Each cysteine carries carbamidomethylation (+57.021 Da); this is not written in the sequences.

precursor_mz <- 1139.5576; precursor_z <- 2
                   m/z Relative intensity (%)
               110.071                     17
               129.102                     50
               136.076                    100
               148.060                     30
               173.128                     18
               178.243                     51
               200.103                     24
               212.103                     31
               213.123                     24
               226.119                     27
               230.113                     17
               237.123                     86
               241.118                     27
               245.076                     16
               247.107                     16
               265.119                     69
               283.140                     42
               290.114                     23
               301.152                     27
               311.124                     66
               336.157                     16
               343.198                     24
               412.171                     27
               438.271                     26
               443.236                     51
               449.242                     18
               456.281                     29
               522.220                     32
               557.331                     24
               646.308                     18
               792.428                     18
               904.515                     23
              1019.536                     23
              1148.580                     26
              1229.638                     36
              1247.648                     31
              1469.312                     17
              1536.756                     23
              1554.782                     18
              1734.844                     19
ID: VDKLTYALDEVGYSIAQTYE
Confidence: 0.99
Precursor error: -2.0 ppm
Explained intensity: 71%
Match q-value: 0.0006
Precursor neutral mass: 2277.101 Da
Order taken from the database: V1-K3, Y6-L8, G12-S14, I15-Q17
Identified fragments: 136.076 imm. Y, 237.123 int TY-28, 265.119 int TY, 311.124 y2, 283.140 int AQT-18, 1229.638 b11-18, 522.220 y4-18, 1247.648 b11, 212.103 int QT-18, 148.060 y1, 456.281 b4, 301.152 int AQT, 412.171 y3, 1148.580 b10, 438.271 b4-18, 557.331 b5, 343.198 b3, 200.103 int AQ, 1536.756 b14-18, 1019.536 b9, 904.515 b8, 449.242 int LTYA, 1554.782 b14, 230.113 int QT, 247.107 int TY-18, 245.076 int DE, 336.157 int TYA

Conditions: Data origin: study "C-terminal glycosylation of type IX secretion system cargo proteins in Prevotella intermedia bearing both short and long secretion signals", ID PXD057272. Sample: Prevotella intermedia ATCC 25611 = DSM 20706. Conditions of this sample: strain: ATCC 25611; medium: brain-heart infusion and tryptic soy broth with hemin, vitamin K and cysteine; time: 24 h growth. The proteins had been digested by trypsin. Measured on Orbitrap Fusion Lumos.